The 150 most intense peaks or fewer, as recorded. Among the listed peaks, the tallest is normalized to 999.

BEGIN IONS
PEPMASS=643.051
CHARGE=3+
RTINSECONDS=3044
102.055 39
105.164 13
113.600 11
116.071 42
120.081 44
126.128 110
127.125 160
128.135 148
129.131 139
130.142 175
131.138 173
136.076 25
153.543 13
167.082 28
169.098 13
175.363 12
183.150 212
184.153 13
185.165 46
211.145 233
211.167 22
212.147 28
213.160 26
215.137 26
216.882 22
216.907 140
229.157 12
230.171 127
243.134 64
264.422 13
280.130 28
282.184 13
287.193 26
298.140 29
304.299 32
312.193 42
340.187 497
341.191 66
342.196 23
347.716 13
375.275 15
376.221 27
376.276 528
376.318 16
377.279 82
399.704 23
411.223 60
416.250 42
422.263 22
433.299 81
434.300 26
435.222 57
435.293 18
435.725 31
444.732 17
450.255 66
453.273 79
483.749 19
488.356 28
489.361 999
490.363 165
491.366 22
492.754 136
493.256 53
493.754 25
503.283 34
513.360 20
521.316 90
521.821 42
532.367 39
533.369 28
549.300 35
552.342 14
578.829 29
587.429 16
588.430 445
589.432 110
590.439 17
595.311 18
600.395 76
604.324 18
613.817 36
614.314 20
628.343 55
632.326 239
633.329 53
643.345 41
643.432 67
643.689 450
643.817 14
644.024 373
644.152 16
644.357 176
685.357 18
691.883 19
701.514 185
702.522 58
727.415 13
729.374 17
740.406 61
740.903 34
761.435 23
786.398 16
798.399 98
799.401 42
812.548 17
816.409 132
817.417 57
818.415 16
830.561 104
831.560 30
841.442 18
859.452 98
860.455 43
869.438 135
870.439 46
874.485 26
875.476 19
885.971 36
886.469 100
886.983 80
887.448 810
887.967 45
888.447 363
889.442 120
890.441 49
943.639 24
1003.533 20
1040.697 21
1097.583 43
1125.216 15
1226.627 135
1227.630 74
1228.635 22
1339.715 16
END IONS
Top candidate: (+229.16)-WSEPSAPLELVIK(+229.16)
P(correct): 0.99
Calculated monoisotopic mass: 1926.1232 Da | Share of listed intensity explained: 69% | Protein: Immunoglobulin superfamily member 1 (Igsf1, Q925N6) | Residues: 745-757 | Order taken from the database: none
Matched peaks: y2 = 489.361, b6 = 887.448, y1 = 376.276, PLE internal = 340.187, y3 = 588.430, b6 iso1 = 888.447, b3 = 632.326, PL internal = 211.145, PL-CO internal = 183.150, y4 = 701.514, tag reporter = 130.142, tag reporter = 131.138, y2 iso1 = 490.363, tag reporter = 127.125, tag reporter = 128.135, tag reporter = 129.131, b9 = 1226.627, b6-H2O = 869.438, b5 = 816.409, cleaved tag = 230.171, tag reporter = 126.128, y3 iso1 = 589.432, y5 = 830.561, a6 = 859.452, b5-H2O = 798.399, y1 iso1 = 377.279, PLEL internal = 453.273, b9 iso1 = 1227.630, PLE internal iso1 = 341.191, LE internal = 243.134, APLE internal = 411.223, y4 iso1 = 702.522, b5 iso1 = 817.417, b3 iso1 = 633.329, b6-H2O iso1 = 870.439, LV-CO internal = 185.165, a6 iso1 = 860.455, b8 = 1097.583, b1 = 416.250, b5-H2O iso1 = 799.401, immonium E = 102.055, b2 = 503.283, y5 iso1 = 831.560, PL internal iso1 = 212.147, LE-CO internal = 215.137, LV internal = 213.160, y6 = 943.639, PLE internal iso2 = 342.196, y2 iso2 = 491.366, b9 iso2 = 1228.635, y7 = 1040.697, PSAPLE internal = 595.311, y3 iso2 = 590.439, b4 = 729.374, y5-H2O = 812.548, b5 iso2 = 818.415, b10 = 1339.715, PLELV internal = 552.342, AP internal = 169.098, APL internal = 282.184, PL-CO internal iso1 = 184.153

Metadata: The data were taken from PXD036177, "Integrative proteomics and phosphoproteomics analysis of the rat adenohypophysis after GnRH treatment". This sample is of Rattus norvegicus origin. Enzyme: trypsin. MS/MS on Q Exactive HF, fragmentation by HCD.